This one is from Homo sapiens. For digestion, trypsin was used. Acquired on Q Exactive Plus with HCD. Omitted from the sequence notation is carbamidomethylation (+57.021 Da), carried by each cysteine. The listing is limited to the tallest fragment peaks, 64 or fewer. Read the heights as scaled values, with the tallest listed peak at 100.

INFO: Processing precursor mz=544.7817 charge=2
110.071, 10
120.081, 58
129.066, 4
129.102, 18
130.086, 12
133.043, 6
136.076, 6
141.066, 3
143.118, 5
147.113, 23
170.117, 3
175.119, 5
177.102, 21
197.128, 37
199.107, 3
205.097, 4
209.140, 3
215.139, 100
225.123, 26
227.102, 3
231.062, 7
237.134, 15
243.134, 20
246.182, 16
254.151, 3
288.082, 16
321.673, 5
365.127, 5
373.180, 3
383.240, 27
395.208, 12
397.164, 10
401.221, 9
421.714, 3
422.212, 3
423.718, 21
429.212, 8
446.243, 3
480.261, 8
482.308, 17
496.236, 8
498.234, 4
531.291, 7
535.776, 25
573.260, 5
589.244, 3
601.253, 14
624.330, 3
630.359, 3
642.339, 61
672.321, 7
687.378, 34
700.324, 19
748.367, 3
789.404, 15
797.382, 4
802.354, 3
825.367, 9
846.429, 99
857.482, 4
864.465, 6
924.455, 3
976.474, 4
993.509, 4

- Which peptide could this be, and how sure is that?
  ELGFCVHVK
ID confidence: 99%

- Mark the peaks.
  110.07 (imm. H), 120.08 (imm. F), 129.10 (y1-18), 130.09 (y1-17), 133.04 (imm. C(cam)), 147.11 (y1), 177.10 (int(GF-28)), 205.10 (int(GF)), 209.14 (int(VH-28)), 215.14 (a2), 225.12 (b2-18), 237.13 (int(VH)), 243.13 (b2), 246.18 (y2), 321.67 (y5^2+), 365.13 (int(GFC)), 383.24 (y3), 395.21 (y6^2+), 397.16 (int(CVH)), 423.72 (y7^2+), 429.21 (b4-18), 480.26 (y8^2+), 482.31 (y4), 496.24 (int(CVHV)), 535.78 (precursor-18^2+), 589.24 (b5-18), 642.34 (y5), 789.40 (y6), 825.37 (b7-18), 846.43 (y7)